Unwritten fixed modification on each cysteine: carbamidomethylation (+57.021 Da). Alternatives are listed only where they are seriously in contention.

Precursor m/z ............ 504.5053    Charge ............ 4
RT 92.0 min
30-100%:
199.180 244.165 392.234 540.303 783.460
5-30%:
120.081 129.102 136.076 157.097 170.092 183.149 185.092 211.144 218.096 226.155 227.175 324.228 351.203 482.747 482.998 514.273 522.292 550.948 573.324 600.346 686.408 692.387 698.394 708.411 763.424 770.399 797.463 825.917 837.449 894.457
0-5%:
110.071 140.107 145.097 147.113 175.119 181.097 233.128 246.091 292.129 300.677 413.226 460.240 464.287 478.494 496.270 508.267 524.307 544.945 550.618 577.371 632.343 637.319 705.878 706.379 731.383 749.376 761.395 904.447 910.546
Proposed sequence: SPYQEFTDHLVK[Propionyl]THTR, moderate, 75%
Precursor neutral mass: 2013.992 Da
Fragment matches:
  110.071 imm(H)
  120.081 imm(F)
  136.076 imm(Y)
  157.097 a2
  175.119 y1
  185.092 b2
  413.226 y3
  482.747 y15 4+
  482.998 y15 4+ isotope
  514.273 y4
  524.307 y8 2+
  632.343 y10 2+
  698.394 y5
  705.878 y11 2+
  706.379 y11 2+ isotope
  761.395 y12-H2O 2+
  770.399 y12 2+
  797.463 y6
  825.917 y13-NH3 2+
  910.546 y7

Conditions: Species listed for the study: Escherichia coli and Homo sapiens. Conditions of this sample: strain: A549; material: cells; treatment: 4% formaldehyde fixation; dose: 1 mM labeling reagent; time: 30 min labeling; medium: Ham's F-12K with 10% FBS. The digestion used trypsin. The mass spectrometer used was Orbitrap Eclipse, with HCD as the fragmentation method.